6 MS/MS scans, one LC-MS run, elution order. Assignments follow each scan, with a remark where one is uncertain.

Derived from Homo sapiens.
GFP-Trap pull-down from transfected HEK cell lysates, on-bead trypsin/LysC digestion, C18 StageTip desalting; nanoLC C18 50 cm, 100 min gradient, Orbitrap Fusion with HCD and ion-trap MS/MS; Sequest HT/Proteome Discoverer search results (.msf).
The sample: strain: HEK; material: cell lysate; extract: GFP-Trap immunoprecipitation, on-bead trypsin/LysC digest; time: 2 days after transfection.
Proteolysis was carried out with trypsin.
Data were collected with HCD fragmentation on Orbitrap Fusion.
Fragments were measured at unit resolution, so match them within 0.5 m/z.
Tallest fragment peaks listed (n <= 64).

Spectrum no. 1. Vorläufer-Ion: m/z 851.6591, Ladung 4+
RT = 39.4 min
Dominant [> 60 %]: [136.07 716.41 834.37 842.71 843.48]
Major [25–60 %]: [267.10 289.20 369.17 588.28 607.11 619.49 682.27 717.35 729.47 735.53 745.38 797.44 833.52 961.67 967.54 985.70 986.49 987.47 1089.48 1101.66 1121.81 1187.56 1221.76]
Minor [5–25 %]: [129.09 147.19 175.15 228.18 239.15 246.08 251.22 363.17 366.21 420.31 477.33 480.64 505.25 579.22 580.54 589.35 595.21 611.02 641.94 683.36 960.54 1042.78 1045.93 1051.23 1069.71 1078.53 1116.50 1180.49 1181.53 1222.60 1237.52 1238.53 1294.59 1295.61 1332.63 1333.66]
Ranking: {"HEVTICNYEASANPADHRVHQVTPQTHFIS isolated at M+2": "more likely than not, 65%", "HEVTICNYEASAN[+0.9840]PADHRVHQVTPQTHFIS isolated at M+1": "less likely, 20%"}
The extra dalton could be deamidation or an isotope peak.
From protein: PITH domain-containing protein 1 (PITHD1, Q9GZP4)
Measured neutral mass: 3402.607 Da (M+2 peak)
Explained peaks under the best match: 136.07 (immonium Y), 239.15 (a2+), 267.10 (b2+), 366.21 (y3+ or b3+), 480.64 (b8++), 579.22 (y10++), 797.44 (b7+), 960.54 (b8+), 967.54 (b26+++), 985.70 (y17++), 1042.78 (y18++), 1078.53 (y19++), 1089.48 (b9+), 1121.81 (y20++), 1221.76 (y22++), 1294.59 (y11+), 1295.61 (y11+ 13C)

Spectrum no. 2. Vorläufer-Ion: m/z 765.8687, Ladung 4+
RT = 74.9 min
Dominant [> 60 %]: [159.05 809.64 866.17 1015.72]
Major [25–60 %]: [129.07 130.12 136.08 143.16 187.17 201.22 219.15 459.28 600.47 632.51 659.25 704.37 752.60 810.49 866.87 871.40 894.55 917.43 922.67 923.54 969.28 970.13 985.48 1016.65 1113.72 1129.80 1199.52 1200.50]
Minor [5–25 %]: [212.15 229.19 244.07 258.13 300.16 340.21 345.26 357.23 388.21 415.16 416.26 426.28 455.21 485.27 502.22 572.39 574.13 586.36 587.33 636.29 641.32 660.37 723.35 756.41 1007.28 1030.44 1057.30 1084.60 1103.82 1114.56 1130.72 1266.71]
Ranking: {"ITENASDADLWLLNSCTVKNPAEDHFR isolated at M+1": "highly likely, 85%"}
From protein: Threonylcarbamoyladenosine tRNA methylthiotransferase (CDKAL1, Q5VV42)
Measured neutral mass: 3059.446 Da (M+1 peak)
Explained peaks: 159.05 (immonium W), 187.17 (a2+), 459.28 (y3+), 502.22 (y13+++), 574.13 (y4+), 752.60 (y13++), 756.41 (y6-H2O+), 809.64 (y14++), 866.17 (y15++), 871.40 (y7+), 917.43 (b9+), 922.67 (y16++), 985.48 (y8+), 1015.72 (y17++), 1030.44 (b10+), 1113.72 (y9+), 1114.56 (y9+ 13C), 1129.80 (y19++)

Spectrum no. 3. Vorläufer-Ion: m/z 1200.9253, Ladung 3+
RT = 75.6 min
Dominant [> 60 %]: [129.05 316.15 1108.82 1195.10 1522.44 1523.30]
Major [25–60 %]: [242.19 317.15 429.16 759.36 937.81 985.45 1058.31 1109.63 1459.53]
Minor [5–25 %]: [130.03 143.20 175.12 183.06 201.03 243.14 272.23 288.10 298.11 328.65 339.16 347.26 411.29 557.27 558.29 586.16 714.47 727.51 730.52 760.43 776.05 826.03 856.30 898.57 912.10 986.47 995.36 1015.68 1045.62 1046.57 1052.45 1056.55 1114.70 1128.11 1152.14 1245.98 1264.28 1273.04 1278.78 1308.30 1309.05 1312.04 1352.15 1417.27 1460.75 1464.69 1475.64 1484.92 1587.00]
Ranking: {"EWIKPIMFSGGIGSMEADHISKEAPEPGMEVVK isolated at M+1": "highly likely, 90%"}
From protein: Phosphoribosylformylglycinamidine synthase (PFAS, O15067)
Measured neutral mass: 3599.754 Da (M+1 peak)
Explained peaks: 129.05 (y1-H2O+), 288.10 (a2+), 298.11 (b2-H2O+), 316.15 (b2+), 429.16 (b3+), 557.27 (b4+), 759.36 (y7+), 760.43 (y7+ 13C), 826.03 (y15++), 898.57 (b7+), 985.45 (y9+), 986.47 (y9+ 13C), 1045.62 (b8+), 1056.55 (y10+), 1058.31 (y30+++), 1273.04 (b23++), 1308.30 (b24++), 1417.27 (y27++), 1464.69 (y28-H2O++), 1522.44 (y29++)

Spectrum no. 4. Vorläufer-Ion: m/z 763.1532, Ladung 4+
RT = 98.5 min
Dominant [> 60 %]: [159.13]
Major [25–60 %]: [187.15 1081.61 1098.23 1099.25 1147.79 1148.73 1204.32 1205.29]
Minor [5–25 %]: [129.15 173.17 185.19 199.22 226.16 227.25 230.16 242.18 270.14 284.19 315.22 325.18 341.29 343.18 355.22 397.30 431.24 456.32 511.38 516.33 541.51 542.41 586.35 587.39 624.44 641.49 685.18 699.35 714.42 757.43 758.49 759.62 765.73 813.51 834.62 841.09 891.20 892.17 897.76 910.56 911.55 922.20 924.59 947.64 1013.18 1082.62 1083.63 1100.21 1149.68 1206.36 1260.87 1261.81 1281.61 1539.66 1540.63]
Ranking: {"SVTAGIIIVGDEILKGHTQDTNTFFLCR isolated at M+1": "highly likely, 90%"}
From protein: FAD synthase (FLAD1, Q8NFF5)
Measured neutral mass: 3048.584 Da (M+1 peak)
Explained peaks: 159.13 (a2+), 187.15 (b2+), 341.29 (b4-H2O+), 343.18 (y5++), 456.32 (b10++), 511.38 (b6-H2O+), 624.44 (b7-H2O+), 685.18 (y5+), 765.73 (y20+++), 834.62 (y14++), 841.09 (y22+++), 891.20 (y15++), 897.76 (y24+++), 924.59 (b26+++), 947.64 (y16++), 1098.23 (y19++), 1147.79 (y20++), 1204.32 (y21++), 1260.87 (y22++), 1539.66 (y13+), 1540.63 (y13+ 13C)

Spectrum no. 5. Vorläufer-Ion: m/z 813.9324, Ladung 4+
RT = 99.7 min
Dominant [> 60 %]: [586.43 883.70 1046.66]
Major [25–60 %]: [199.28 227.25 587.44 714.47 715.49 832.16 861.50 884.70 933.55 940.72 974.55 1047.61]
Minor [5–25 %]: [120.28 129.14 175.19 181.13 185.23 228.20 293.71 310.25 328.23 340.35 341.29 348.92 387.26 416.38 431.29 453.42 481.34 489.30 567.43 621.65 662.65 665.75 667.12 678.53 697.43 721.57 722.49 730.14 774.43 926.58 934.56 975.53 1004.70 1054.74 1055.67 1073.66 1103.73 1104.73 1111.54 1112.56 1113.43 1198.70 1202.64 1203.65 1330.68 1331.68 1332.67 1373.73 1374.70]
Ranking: {"LLILIHDDLPTELCGFQGAEVLSENDLKR isolated at M+1": "highly likely, 90%"}
From protein: Rho guanine nucleotide exchange factor 40 (ARHGEF40, Q8TER5)
Measured neutral mass: 3251.700 Da (M+1 peak)
Explained peaks: 175.19 (y1+), 199.28 (a2+), 227.25 (b2+), 340.35 (b3+), 416.38 (y3+), 431.29 (y7++), 453.42 (b4+), 730.14 (y13++ or y20-H2O+++), 774.43 (y6+), 832.16 (y15++), 861.50 (y7+), 883.70 (y16++), 933.55 (b8+), 934.56 (b8+ 13C), 974.55 (y8+), 975.53 (y8+ 13C), 1004.70 (y18++), 1046.66 (b9+), 1047.61 (b9+ 13C), 1073.66 (y9+), 1103.73 (y20++), 1202.64 (y10+), 1203.65 (y10+ 13C), 1330.68 (y12+), 1331.68 (y12+ 13C), 1373.73 (b12+), 1374.70 (b12+ 13C)

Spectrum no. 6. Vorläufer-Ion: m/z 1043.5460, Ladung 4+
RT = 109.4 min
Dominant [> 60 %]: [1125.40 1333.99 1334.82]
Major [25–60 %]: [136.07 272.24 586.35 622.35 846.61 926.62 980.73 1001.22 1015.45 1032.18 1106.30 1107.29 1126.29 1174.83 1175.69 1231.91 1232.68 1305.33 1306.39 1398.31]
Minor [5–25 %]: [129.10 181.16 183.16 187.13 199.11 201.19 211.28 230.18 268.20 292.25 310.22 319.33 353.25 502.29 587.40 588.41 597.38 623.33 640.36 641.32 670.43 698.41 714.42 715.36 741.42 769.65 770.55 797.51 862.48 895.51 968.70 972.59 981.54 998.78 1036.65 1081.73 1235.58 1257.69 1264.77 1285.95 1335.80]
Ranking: {"LPGISETAMIFAGVDVTKEPIPVLPTVHYNMGGIPTNYK isolated at M+1": "more likely than not, 80%"}
Measured neutral mass: 4170.155 Da (M+1 peak)
Explained peaks: 136.07 (immonium Y), 211.28 (b2+), 268.20 (b3+), 292.25 (y2-H2O+), 310.22 (y2+), 597.38 (b6+), 622.35 (y5+), 623.33 (y5+ 13C), 698.41 (b7+), 769.65 (b8+), 846.61 (y15++), 980.73 (y9+ or b19++), 1001.22 (y18++), 1106.30 (y20++), 1125.40 (b22-H2O++), 1174.83 (b23-H2O++), 1231.91 (b12+), 1257.69 (y11+)